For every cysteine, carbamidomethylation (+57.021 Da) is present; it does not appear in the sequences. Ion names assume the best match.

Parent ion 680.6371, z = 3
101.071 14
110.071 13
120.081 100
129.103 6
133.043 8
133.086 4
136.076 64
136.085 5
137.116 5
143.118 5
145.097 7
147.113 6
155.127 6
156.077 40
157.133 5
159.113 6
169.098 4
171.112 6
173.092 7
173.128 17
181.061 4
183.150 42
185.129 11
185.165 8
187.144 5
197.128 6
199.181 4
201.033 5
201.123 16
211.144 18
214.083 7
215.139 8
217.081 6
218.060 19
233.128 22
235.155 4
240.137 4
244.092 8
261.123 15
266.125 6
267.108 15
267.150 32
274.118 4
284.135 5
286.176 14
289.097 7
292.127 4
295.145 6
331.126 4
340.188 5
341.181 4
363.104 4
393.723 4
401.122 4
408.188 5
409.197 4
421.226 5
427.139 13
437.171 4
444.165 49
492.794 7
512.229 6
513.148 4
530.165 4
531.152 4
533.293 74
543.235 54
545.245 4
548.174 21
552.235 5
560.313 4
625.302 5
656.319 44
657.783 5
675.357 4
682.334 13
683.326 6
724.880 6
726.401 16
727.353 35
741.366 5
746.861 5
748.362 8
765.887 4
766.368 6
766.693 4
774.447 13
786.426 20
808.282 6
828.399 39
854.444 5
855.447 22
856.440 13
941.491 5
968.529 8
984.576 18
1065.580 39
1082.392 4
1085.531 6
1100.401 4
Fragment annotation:
101.071  imm Q
110.071  imm H
120.081  imm F
133.043  imm C(cam)
136.076  imm Y
145.097  int(TA-CO)
156.077  y1
157.133  int(AL-CO)
173.092  int(TA)
173.128  int(SL-CO)
185.129  int(AL)
187.144  int(LT-CO)
197.128  int(LT-H2O)
201.123  int(SL)
215.139  int(LT)
218.060  b2
233.128  int(PY-CO)
244.092  int(NE)
261.123  int(PY)
266.125  y2-H2O
267.108  y2-NH3
274.118  int(FGS-H2O)
284.135  y2
286.176  int(LTA)
289.097  int(CQ)
292.127  int(FGS)
331.126  int(SNE)
401.122  b4-H2O
408.188  int(PYF)
427.139  y3-NH3
444.165  y3
530.165  b5-H2O
531.152  b5-NH3
543.235  y4
548.174  b5
656.319  y5
727.353  y6
746.861  y13++
808.282  b7
828.399  y7
941.491  y8
1082.392  b10-NH3
1085.531  y10
Candidates:
1. GCSNEPYFGSLTALVCQH	firm
Molecular formula: C87H130N24O29S2
Monoisotopic mass: 2038.8877 Da
Error: +0.9 ppm
Residues the ladder does not order: G1-C2, S3-E5, P6-Y7, G9-S10

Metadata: Species sampled: Homo sapiens. Sample conditions: material: formalin-fixed paraffin-embedded tumor tissue; clinical group: diffuse large B-cell lymphoma; mixed: patient tumor and super-SILAC cell line standard; extract: tryptic peptides, strong anion exchange fractionation. These are HCD spectra.